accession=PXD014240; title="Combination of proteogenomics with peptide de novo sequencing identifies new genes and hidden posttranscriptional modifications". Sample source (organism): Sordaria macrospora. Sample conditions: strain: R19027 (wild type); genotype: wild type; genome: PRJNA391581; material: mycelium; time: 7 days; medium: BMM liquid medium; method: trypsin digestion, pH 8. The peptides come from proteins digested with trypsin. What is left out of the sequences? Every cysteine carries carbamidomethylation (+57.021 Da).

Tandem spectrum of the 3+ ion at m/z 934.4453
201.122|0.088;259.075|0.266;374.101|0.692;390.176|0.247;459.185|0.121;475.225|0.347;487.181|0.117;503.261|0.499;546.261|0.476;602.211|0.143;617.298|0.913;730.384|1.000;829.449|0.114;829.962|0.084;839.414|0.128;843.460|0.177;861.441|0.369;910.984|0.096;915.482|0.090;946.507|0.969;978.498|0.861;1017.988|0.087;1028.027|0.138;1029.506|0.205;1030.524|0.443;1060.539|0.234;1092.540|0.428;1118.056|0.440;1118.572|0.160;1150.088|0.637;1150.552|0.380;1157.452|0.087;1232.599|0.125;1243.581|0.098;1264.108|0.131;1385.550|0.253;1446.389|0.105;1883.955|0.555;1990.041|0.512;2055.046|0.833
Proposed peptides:
  GGFGALPENGTELADDDIDAILAAGENR - 0.90
Calculated monoisotopic mass: 2800.3151 Da; Error: -0.4 ppm; Matched intensity: 28%; Backbone bonds with an ion: 8 of 27; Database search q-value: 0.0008; Protein match: Uncharacterized protein (SMACR_06298, A0A8S9A2Y9); Residues: 670-697; Precursor neutral mass: 2800.314 Da
Labelled peaks: 390.176 is b5; 475.225 is y4; 503.261 is b6; 546.261 is y5; 617.298 is y6; 730.384 is y7; 843.460 is y8; 1243.581 is b13